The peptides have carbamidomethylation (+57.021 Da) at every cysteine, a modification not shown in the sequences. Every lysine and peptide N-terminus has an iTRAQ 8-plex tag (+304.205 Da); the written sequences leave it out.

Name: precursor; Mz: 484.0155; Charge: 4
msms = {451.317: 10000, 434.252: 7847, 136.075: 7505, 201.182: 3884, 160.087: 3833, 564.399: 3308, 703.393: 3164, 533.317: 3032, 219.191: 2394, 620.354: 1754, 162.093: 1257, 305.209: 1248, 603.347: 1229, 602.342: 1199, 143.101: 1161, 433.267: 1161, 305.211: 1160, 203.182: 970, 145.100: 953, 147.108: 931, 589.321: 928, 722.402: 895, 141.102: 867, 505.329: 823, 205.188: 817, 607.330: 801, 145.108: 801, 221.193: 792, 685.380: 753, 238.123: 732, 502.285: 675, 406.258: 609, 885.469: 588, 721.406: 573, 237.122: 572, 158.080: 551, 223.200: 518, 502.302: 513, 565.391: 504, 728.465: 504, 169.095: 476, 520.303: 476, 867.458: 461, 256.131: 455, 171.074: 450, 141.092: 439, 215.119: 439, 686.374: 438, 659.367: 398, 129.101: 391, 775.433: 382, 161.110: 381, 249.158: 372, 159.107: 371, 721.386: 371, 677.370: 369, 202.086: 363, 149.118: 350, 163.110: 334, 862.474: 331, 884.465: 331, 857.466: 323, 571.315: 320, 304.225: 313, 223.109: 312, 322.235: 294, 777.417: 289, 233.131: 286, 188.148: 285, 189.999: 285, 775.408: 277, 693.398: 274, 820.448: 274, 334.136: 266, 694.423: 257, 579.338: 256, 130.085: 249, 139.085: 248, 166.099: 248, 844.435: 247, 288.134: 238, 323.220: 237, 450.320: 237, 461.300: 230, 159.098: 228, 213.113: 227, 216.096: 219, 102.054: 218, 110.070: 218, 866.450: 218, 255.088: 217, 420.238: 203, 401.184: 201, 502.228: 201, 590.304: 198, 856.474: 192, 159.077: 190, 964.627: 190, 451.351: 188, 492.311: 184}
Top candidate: QSSPASYTNELK
Confidence: 99%
Mods: only the fixed ones; Molecular formula: C70[13C]14H137N21[15N]2O28; Mass error: -4.4 ppm; Share of listed intensity explained: 32%; Protein's organism: Mus musculus
Fragment assignments:
451.317  y1
136.075  Y immonium
564.399  y2
433.267  b1
305.211  intact tag
589.321  b3-H2O
607.330  b3
502.285  b2-H2O
520.303  b2
686.374  b4-H2O
775.433  b5
862.474  b6
571.315  y7-NH3^2
579.338  a3
844.435  b6-H2O
102.054  E immonium
590.304  b3-NH3
492.311  a2

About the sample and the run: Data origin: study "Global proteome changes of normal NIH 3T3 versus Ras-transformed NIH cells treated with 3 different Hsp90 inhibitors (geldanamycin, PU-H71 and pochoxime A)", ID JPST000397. The analysed material came from Mus musculus. Sample details: material: cultured fibroblast cells; time: 24 h treatment; medium: DMEM with 10% fetal bovine serum; mixed in run: normal NIH-3T3 and Ras-transformed NIH-3T3 cells treated with vehicle (DMSO), geldanamycin, PU-H71 or pochoxime A. Proteolytic enzyme: trypsin. Acquisition instrument: TripleTOF 5600.